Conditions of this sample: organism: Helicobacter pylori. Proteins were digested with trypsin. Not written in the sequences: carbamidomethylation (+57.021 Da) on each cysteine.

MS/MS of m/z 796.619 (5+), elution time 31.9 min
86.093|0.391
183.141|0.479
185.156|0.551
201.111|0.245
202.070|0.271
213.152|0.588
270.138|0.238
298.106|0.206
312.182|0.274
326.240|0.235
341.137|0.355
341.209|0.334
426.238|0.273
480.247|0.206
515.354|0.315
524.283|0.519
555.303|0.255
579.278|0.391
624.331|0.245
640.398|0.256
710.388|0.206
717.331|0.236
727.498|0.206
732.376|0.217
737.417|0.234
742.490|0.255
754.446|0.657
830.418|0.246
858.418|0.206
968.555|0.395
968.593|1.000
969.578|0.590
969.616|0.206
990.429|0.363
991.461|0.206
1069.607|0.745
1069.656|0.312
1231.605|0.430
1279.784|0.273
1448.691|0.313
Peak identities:
  515.354 y5
  742.490 y7
  968.593 y9
  1069.607 y10
  1279.784 y12
  326.240 b3
  640.398 b6
  754.446 b7
  737.417 b7-17
Suggested sequence: VILINSNPATVMTDPEFSHQTYIQPITPENIAAIIK
Assignment confidence: 60%